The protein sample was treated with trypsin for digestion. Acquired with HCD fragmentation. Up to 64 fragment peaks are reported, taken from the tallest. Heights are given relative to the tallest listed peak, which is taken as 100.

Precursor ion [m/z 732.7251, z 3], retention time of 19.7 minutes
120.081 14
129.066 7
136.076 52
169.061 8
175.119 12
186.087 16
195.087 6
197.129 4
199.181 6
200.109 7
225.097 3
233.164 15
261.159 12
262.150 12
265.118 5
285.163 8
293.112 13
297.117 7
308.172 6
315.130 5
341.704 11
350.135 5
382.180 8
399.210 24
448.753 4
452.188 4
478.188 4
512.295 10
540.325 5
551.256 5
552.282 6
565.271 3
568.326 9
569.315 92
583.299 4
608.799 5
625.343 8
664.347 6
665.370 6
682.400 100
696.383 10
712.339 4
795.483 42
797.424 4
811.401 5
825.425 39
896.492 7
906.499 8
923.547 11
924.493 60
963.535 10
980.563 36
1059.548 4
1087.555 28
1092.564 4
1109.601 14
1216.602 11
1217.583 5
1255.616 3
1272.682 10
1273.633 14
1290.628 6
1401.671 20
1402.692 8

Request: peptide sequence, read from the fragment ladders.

At charge 3+, a precursor m/z of 732.7251 gives a neutral mass of 2195.153 Da.

The y series goes from the C-terminus, and its starting value is water plus a proton (19.018):
y1 175.119: +156.101 = R
y2 262.150: +87.031 = S
y3 399.210: +137.060 = H
y4 512.295: +113.085 = L/I
y5 569.315: +57.020 = G
y6 682.400: +113.085 = L/I
y7 795.483: +113.083 = L/I
y8 923.547: +128.064 = Q
y9 980.563: +57.016 = G
y10 1109.601: +129.038 = E
y11 1272.682: +163.081 = Y
Step from the final y ion to the whole peptide (MH+): 923.48 = residues not identified by this step

Series: b; read from: N-terminus; start: a proton (1.007):
b2 261.159: +260.152 = perhaps F + L/I (order unknown)
b ion 568.326: +307.167 = residues not identified by this step
b ion 625.343: +57.017 = G
b ion 696.383: +71.040 = A
b ion 825.425: +129.042 = E
b ion 924.493: +99.068 = V
b ion 1087.555: +163.062 = Y
b ion 1216.602: +129.047 = E
b ion 1273.633: +57.031 = G

Sequence with mass gaps: (260.152 Da)(307.167 Da)GAEVYEGQLLGLHSR. L is written for L/I.

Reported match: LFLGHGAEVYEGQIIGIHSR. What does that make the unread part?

The gap of 260.152 is LF, calculated 260.152.
The gap of 307.167 is LGH, calculated 307.164.
Its calculated mass is 2195.149 Da, and the precursor gives 2195.153.

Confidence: high, 99%
Peak identities:
* 120.08 = immonium F
* 129.07 = internal-GA
* 136.08 = immonium Y
* 175.12 = y1
* 186.09 = internal-GQ
* 195.09 = internal-GH
* 200.11 = y3²⁺
* 225.10 = internal-HS
* 233.16 = a2
* 261.16 = b2
* 262.15 = y2
* 265.12 = internal-YE-CO
* 285.16 = y5²⁺
* 293.11 = internal-YE
* 297.12 = internal-EGQ-H2O
* 308.17 = internal-LGH
* 315.13 = internal-EGQ
* 341.70 = y6²⁺
* 350.14 = internal-YEG
* 382.18 = y3-NH3
* 399.21 = y3
* 512.30 = y4
* 540.33 = a5
* 552.28 = y5-NH3
* 568.33 = b5
* 569.32 = y5
* 608.80 = b11²⁺
* 625.34 = b6
* 665.37 = y6-NH3
* 682.40 = y6
* 696.38 = b7
* 795.48 = y7
* 825.43 = b8
* 923.55 = y8
* 924.49 = b9
* 963.54 = y9-NH3
* 980.56 = y9
* 1087.56 = b10
* 1109.60 = y10
* 1216.60 = b11
* 1255.62 = b12-H2O
* 1272.68 = y11
* 1273.63 = b12
* 1401.67 = b13